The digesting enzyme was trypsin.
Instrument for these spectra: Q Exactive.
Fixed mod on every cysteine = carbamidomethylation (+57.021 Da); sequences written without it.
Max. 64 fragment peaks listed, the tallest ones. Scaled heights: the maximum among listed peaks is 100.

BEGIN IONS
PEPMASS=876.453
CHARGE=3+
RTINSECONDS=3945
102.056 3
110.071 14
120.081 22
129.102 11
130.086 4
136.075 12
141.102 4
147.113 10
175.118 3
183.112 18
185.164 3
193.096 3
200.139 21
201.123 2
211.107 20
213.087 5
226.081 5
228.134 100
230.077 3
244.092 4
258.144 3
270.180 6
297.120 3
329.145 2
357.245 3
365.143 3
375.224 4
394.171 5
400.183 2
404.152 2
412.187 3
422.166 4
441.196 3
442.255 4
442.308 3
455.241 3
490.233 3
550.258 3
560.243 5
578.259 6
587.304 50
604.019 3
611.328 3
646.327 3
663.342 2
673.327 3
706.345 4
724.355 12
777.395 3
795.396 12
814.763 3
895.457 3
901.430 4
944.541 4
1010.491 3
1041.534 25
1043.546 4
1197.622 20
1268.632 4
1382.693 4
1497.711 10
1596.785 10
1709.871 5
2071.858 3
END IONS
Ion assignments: y1 +K at 147.113, y3 +VE at 375.224, y5 +PD at 587.304, y6 +H at 724.355, y7 +A at 795.396, y9 +FV at 1041.534, y11 +GV at 1197.622, y13 +NA at 1382.693, y14 +D at 1497.711, y15 +V at 1596.785, y16 +I at 1709.871, y20 2+ at 1043.546, b2 +IN at 228.134, y1-H2O at 129.102, y1-NH3 at 130.086, y2-H2O at 258.144, y6-H2O at 706.345, y7-H2O at 777.395, b2-NH3 at 211.107, b10-NH3 at 901.430, a2 at 200.139, int. PD at 213.087, int. DN at 230.077, int. GVI at 270.180, int. VDN at 329.145, int. GSGY at 365.143, int. VDNA at 400.183, int. PDVE at 441.196, int. FVAH at 455.241, immonium E at 102.056, immonium H at 110.071, immonium F at 120.081, immonium Y at 136.075
Peptide: INIGGSGYGVIVDNAGVFVAHPDVEK
Reliability: 0.99
Next best: none in contention
Backbone bonds with an ion: 13 of 25 | Source protein: Methyl-accepting chemotaxis protein (HMPREF9195_00846, A0AA87NRC0) | Residues: 204-229 | Observed mass: 2626.337 Da | Order not shown by the fragments: I1-N2, I3-S6, G7-V10, N14-A15, G16-V17, F18-V19, P22-D23, V24-E25